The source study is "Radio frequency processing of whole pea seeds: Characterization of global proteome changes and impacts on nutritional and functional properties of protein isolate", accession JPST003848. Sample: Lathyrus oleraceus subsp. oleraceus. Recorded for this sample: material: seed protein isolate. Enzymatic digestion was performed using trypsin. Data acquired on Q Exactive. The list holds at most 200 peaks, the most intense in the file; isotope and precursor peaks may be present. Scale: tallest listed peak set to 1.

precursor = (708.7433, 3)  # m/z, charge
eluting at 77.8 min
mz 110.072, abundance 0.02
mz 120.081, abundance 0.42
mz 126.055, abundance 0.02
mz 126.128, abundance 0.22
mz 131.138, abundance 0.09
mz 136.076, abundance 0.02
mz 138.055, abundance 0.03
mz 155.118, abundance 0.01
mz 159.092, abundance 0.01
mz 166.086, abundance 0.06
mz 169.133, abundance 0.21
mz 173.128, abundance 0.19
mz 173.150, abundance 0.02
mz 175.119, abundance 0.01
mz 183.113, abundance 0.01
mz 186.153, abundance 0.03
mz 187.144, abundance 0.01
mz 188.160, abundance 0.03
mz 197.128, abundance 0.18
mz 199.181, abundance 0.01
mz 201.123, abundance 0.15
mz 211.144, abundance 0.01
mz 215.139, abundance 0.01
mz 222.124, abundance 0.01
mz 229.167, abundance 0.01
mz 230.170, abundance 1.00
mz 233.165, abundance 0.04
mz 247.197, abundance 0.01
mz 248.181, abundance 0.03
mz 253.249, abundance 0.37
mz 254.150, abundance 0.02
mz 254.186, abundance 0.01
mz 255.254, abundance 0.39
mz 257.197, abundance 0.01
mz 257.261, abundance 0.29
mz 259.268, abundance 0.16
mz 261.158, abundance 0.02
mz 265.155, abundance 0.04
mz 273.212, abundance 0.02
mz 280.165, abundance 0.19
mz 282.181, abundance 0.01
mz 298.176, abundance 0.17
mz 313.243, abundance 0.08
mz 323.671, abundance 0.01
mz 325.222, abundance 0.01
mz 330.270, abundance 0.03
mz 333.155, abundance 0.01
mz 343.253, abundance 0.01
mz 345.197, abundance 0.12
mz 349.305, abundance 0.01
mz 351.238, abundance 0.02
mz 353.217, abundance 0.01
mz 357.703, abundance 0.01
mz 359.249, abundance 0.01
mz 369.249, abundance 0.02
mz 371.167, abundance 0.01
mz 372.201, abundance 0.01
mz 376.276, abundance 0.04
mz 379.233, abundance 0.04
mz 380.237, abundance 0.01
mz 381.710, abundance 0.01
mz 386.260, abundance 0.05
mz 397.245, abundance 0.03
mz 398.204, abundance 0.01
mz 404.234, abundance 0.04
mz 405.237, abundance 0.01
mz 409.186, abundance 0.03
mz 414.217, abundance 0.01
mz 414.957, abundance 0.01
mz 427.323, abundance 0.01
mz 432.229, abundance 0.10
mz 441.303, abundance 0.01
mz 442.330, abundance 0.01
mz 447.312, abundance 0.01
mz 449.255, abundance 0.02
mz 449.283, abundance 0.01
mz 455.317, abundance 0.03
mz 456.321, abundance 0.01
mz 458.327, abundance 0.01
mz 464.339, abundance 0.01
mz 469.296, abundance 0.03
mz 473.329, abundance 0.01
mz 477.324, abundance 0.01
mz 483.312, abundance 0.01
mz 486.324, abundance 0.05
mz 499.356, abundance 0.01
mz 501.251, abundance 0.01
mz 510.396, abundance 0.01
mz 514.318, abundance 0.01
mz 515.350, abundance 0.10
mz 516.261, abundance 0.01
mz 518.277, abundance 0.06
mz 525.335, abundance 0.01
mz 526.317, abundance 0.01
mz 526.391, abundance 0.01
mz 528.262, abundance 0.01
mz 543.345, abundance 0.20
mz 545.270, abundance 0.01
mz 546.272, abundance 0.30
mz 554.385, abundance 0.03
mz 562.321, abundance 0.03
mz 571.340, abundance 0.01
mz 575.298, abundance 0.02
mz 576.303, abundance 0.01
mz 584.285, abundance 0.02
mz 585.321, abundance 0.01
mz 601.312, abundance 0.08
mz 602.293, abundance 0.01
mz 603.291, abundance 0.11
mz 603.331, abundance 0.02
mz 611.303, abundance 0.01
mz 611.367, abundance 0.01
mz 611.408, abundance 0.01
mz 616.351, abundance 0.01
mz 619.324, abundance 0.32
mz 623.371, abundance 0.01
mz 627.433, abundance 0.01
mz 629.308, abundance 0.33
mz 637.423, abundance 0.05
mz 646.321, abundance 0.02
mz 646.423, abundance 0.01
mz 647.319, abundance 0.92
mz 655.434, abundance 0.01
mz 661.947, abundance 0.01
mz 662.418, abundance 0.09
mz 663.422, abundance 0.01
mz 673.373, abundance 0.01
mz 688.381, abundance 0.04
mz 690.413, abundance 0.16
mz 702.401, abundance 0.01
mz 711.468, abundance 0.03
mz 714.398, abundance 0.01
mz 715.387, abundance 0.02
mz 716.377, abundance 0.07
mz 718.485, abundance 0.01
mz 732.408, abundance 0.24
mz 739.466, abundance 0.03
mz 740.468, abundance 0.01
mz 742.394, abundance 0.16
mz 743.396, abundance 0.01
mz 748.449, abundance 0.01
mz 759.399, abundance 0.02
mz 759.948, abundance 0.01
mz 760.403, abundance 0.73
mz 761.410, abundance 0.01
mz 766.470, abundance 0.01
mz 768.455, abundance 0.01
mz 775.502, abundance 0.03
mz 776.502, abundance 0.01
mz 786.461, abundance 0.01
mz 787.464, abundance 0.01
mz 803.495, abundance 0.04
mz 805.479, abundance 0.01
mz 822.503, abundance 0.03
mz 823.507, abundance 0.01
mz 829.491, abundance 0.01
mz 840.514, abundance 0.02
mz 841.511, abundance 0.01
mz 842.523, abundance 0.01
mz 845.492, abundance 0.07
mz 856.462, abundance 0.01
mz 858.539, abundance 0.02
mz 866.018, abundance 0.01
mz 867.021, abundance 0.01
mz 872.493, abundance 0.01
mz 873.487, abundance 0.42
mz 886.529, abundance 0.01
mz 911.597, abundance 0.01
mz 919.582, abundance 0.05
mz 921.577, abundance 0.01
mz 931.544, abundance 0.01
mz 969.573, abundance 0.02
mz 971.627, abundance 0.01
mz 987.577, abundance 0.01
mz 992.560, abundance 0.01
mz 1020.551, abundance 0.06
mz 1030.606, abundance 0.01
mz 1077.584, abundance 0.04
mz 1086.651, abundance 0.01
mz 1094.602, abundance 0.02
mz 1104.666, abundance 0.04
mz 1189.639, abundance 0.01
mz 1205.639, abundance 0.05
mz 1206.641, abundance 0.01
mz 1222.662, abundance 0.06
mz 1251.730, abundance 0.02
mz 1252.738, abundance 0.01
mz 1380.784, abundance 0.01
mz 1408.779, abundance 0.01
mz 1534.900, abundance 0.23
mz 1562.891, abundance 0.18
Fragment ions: y1 at 166.086, y2 at 265.155, y5 at 562.321, y6 at 919.582, y8 at 1104.666, y9 at 1251.730, b1 at 345.197, b2 at 432.229, b3 at 546.272, b4 at 647.319, b5 at 760.403, b6 at 873.487, b7 at 1020.551, b8 at 1077.584, b9 at 1205.639, b10 at 1562.891, y7-NH3 at 1030.606, y8-H2O at 1086.651, b2-H2O at 414.217, b3-H2O at 528.262, b4-H2O at 629.308, b5-H2O at 742.394, b6-NH3 at 856.462, a2 at 404.234, a3 at 518.277, a4 at 619.324, a5 at 732.408, a6 at 845.492, a7 at 992.560, a10 at 1534.900, internal-PVT-H2O at 280.165, internal-PVT at 298.176, internal-FGQ at 333.155, internal-PVTV at 397.245, internal-GQK(+229.16) at 543.345, internal-K(+229.16)PV at 554.385, internal-K(+229.16)PVT at 655.434, internal-FGQK(+229.16) at 690.413, imm F at 120.081, whole tag at 230.170, reporter at 126.128, reporter at 131.138, a2 13C at 405.237, b5-H2O 13C at 743.396, b5 13C at 761.410, b9 13C at 1206.641, y9 13C at 1252.738
Sequences that fit:
1) (+229.16)-DSNTLLFGQK(+229.16)PVTVF, probability 0.99
Modified residues: a TMT 6/10/11-plex tag on the N-terminus and a TMT 6/10/11-plex tag on K10
Formula: C93[13C]8H160N20[15N]2O27
Monoisotopic mass: 2123.2032 Da
Mass error: +2.3 ppm
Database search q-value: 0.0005
Precursor neutral mass: 2123.208 Da
Termini: one end was not made by the enzyme
Residues whose order the peaks leave open: P11-T13